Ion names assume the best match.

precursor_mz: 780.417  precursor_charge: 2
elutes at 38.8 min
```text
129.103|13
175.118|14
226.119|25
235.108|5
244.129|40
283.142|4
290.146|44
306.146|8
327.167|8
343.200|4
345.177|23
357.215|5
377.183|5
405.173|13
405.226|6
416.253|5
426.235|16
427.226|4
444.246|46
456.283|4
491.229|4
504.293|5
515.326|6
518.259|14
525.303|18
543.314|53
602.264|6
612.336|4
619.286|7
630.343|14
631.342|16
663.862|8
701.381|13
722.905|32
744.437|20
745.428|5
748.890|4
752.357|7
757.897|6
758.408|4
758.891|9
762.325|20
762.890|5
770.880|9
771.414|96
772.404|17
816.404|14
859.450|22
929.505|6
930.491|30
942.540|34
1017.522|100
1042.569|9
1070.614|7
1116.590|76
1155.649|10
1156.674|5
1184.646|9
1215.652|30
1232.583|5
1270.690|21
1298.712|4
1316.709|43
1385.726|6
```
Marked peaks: 175.12 (y1 +R), 290.15 (y2 +D), 405.17 (y3 +D), 518.26 (y4 +I), 631.34 (y5 +L), 859.45 (y7 +DL), 930.49 (y8 +A), 1017.52 (y9 +S), 1116.59 (y10 +V), 1215.65 (y11 +V), 1316.71 (y12 +T), 722.91 (y13^2 +K), 244.13 (b2 +DK), 345.18 (b3 +T), 444.25 (b4 +V), 543.31 (b5 +V), 630.34 (b6 +S), 701.38 (b7 +A), 816.40 (b8 +D), 929.51 (b9 +L), 1042.57 (b10 +L), 1155.65 (b11 +I), 1270.69 (b12 +D), 1385.73 (b13 +D), 1298.71 (y12-18), 226.12 (b2-18), 327.17 (b3-18), 426.24 (b4-18), 525.30 (b5-18), 612.34 (b6-18), 416.25 (a4), 771.41 (p-18^2), 357.22 (int. VVSA)
Leading candidate: DKTVVSADLLIDDR, confident, 99%
Modifications: none
Monoisotopic mass: 1558.8203 Da
Observed mass: 1558.819 Da
Order not shown by the fragments: none

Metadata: Experimental condition: run type: standard. Fragmentation by HCD. Origin: chemical peptide synthesis.